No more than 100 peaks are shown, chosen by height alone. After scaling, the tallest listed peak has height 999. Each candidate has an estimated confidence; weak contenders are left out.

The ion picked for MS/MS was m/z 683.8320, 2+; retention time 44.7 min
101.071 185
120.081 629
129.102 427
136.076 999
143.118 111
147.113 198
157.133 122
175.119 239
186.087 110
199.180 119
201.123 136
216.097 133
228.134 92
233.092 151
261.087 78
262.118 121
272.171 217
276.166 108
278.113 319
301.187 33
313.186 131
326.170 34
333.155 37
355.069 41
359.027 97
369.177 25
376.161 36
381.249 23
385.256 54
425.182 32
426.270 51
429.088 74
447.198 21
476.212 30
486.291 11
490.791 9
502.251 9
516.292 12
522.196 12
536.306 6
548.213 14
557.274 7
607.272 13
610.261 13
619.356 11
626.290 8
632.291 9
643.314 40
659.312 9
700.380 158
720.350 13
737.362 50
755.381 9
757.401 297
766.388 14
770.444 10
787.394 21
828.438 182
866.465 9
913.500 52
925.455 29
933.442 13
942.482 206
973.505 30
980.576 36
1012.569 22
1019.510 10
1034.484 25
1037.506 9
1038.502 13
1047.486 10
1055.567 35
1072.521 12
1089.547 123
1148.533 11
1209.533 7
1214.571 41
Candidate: YNFNAGPSMLPR
Probability correct: 99%
Modifications: none
Elemental formula: C61H91N17O17S
Calculated monoisotopic mass: 1365.6500 Da
Explained intensity: 58%
Bond coverage: 9 of 11
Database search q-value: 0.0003
Precursor neutral mass: 1365.649 Da
Order not fixed by the main ion series: Y1-N2, P7-S8
Labelled peaks:
- 136.076: imm. Y
- 120.081: imm. F
- 278.113: b2+
- 757.401: y7+
- 175.119: y1+
- 272.171: y2+
- 942.482: y9+
- 828.438: y8+
- 700.380: y6+
- 1089.547: y10+
- 262.118: internal NF
- 186.087: internal NA
- 261.087: b2-NH3+
- 385.256: y3+
- 333.155: internal FNA
- 376.161: internal NFN
- 425.182: b3+
- 925.455: y9-NH3+
- 447.198: internal NFNA
- 610.261: b5+
- 1072.521: y10-NH3+
- 516.292: y4+
- 522.196: b4-NH3+

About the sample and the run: Digestion of the proteins employed trypsin. The mass spectrometer was Q Exactive HF.